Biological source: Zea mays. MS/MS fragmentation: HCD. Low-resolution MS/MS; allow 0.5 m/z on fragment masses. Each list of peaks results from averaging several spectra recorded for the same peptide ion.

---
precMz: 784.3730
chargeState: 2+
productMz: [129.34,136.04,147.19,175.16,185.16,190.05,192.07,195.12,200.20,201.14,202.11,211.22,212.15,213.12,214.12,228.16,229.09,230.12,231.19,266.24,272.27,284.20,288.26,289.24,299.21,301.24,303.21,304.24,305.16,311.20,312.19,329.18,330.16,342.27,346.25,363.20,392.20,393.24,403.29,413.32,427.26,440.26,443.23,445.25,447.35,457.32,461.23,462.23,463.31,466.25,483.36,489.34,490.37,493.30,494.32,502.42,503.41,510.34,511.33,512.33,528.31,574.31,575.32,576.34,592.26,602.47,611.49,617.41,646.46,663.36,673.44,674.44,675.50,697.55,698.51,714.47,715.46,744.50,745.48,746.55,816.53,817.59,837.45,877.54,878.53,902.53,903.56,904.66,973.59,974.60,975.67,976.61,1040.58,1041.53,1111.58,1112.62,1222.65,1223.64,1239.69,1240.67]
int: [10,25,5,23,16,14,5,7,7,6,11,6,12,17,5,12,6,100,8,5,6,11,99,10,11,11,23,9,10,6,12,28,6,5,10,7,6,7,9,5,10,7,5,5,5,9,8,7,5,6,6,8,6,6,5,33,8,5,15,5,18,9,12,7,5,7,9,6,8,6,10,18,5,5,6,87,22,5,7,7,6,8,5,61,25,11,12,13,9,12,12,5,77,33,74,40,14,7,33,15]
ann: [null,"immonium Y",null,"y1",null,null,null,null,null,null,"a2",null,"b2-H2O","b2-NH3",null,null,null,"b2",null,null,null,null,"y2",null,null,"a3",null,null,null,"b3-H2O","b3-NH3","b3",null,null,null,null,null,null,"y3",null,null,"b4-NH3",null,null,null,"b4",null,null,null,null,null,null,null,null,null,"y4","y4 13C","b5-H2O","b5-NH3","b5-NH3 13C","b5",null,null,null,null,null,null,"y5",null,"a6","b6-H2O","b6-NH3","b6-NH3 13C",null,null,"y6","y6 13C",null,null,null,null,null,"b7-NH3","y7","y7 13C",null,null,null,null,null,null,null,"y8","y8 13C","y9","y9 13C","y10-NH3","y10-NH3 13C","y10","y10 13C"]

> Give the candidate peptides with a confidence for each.
DNVQAYYPDVDIR, very high, 99%

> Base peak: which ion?
m/z 230.12 represents b2, namely the first 2 residues (DN), charge 1+.